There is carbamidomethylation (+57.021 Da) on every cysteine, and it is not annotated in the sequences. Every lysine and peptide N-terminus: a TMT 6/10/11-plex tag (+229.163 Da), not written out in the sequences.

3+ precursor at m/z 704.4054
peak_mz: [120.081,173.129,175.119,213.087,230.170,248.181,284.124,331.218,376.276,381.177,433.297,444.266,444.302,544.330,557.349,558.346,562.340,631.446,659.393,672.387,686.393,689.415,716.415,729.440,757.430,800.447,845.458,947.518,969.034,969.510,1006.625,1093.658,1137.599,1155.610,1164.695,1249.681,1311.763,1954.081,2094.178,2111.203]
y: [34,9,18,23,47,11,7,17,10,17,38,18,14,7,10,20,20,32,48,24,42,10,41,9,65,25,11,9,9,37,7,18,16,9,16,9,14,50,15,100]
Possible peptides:
#1 TLNNQFASFIDKVR 99%
PTMs: only the fixed ones | Elemental formula: C90[13C]8H157N23[15N]2O26 | Theoretical neutral mass: 2110.1941 Da | Share of listed intensity explained: 43% | Bond coverage: 10 of 13 | Protein match: Keratin, type II cytoskeletal 78 (KRT78, Q8N1N4) | Position in protein: 117-130
What each peak is:
m/z 120.081: imm(F)
m/z 175.119: y1
m/z 230.170: tag ion
m/z 331.218: b1
m/z 444.302: b2
m/z 558.346: b3
m/z 631.446: y3
m/z 672.387: b4
m/z 729.440: y4-NH3
m/z 800.447: b5
m/z 947.518: b6
m/z 1006.625: y6
m/z 1093.658: y7
m/z 1164.695: y8
m/z 1311.763: y9
m/z 2111.203: precursor

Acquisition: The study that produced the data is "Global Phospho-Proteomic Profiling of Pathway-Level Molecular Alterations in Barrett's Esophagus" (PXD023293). The sample was obtained from Homo sapiens. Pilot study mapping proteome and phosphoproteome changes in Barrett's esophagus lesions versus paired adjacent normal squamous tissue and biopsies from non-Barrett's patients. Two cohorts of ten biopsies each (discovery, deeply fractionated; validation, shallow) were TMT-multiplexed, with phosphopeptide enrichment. Recorded for this sample: material: esophageal biopsy; multiplexed: Barrett's esophagus, paired adjacent normal and non-Barrett's control biopsies. The enzyme used for digestion was trypsin. Source instrument: Q Exactive HF-X. Peaks come from MaxQuant's processed lists, in which most multiply charged fragments are given as 1+.